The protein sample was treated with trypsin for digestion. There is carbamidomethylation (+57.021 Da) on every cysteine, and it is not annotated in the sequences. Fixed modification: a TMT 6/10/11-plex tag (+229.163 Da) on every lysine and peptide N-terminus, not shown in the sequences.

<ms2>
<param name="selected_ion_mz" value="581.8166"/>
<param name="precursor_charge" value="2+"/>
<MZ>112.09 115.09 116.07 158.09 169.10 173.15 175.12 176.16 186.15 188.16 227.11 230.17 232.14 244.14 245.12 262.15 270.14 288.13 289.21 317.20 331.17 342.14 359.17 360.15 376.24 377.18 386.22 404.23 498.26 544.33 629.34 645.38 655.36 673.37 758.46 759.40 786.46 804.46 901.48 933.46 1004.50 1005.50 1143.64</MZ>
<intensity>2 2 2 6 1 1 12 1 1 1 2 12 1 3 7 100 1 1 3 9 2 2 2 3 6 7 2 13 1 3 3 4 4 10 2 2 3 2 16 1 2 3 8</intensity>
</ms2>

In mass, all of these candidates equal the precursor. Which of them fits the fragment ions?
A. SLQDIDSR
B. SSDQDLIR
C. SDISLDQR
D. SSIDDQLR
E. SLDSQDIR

SLQDIDSR (A).

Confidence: secure, 99%
Peak identities: y2 262.15, b6 901.48, y1 175.12, tag ion 230.17, b4 673.37, b1 317.20, y3 377.18, y2-17 245.12, y1-17 158.09, b4-18 655.36, a4 645.38, y3-17 360.15, a1 289.21, b5 786.46, y2-18 244.14, immonium R-17 112.09, a5 758.46, y3-18 359.17